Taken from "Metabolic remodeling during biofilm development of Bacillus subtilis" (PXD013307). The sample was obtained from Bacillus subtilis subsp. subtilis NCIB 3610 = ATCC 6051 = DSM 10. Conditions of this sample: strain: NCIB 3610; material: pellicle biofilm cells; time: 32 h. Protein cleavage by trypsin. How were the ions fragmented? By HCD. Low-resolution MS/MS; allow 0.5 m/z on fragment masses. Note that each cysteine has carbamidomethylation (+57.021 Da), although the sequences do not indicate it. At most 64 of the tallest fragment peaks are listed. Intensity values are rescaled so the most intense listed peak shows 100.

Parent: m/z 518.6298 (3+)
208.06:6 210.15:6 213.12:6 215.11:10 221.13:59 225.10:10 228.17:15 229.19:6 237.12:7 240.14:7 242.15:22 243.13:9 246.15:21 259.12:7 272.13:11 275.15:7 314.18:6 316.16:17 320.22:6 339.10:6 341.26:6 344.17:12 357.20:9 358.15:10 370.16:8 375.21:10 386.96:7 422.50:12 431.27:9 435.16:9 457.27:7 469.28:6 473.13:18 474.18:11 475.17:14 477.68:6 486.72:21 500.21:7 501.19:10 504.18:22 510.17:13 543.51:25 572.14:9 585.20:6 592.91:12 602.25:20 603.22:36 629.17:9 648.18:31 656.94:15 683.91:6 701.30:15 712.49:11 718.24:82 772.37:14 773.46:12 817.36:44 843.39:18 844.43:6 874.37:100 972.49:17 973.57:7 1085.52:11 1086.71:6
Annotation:
* 474.18 = y4+
* 602.25 = y5+ +Q
* 701.30 = y6+ +V
* 772.37 = y7+ +A
* 843.39 = y8+ +A
* 422.50 = y8++
* 972.49 = y9+ +E
* 486.72 = y9++
* 1085.52 = y10+ +I
* 543.51 = y10++
* 592.91 = y11++ +V
* 656.94 = y12++ +Q
* 242.15 = b2+ +LQ
* 370.16 = b3+ +Q
* 469.28 = b4+ +V
* 457.27 = y4-NH3+
* 585.20 = y5-NH3+
* 477.68 = y9-H2O++
* 225.10 = b2-NH3+
* 844.43 = y8+ iso1
* 973.57 = y9+ iso1
* 1086.71 = y10+ iso1
Suggested sequence: LQQVIEAAVQNGRK
Probability: 99%
Modified residues: none | Formula: C66H116N22O21 | Mass error: -0.6 ppm | Matched intensity: 28% | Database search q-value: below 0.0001 | Species: Bacillus subtilis | Neutral mass: 1552.868 Da | Residues the ladder does not order: L1-Q2, N11-K14